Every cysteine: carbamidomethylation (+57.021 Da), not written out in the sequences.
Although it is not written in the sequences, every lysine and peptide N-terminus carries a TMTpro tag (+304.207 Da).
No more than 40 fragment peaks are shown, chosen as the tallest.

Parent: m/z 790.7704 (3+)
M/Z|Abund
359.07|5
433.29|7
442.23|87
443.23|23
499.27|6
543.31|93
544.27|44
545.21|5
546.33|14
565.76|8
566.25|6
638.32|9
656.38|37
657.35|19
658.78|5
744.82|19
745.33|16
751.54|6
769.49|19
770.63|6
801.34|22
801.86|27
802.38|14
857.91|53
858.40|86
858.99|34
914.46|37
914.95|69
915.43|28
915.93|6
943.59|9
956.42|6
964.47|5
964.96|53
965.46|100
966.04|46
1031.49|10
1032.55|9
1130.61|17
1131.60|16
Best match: QLPDCIVGEDGLILTPLGR
Probability: 90%
Formula: C98[13C]7H177N25[15N]2O32S
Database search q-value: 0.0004
Protein's organism: Homo sapiens
Neutral mass: 2369.289 Da
Residues the ladder does not order: P3-I6, G8-E9, D10-G11, P16-R19
Matched peaks:
- 442.23: y4
- 543.31: y5
- 656.38: y6
- 769.49: y7
- 433.29: b1
- 546.33: b2
- 1031.49: b6
- 1130.61: b7
- 565.76: b7++
- 658.78: b9++
- 744.82: b11++
- 801.86: b12++
- 858.40: b13++
- 914.95: b14++
- 965.46: b15++
- 638.32: y6-H2O
- 751.54: y7-H2O
- 443.23: y4 M+1
- 544.27: y5 M+1
- 657.35: y6 M+1
- 770.63: y7 M+1

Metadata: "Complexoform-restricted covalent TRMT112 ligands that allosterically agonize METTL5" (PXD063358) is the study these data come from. Sample species: Homo sapiens. Digested with trypsin. Dissociation method: CID. MS2 resolution: low (0.5 m/z tolerance).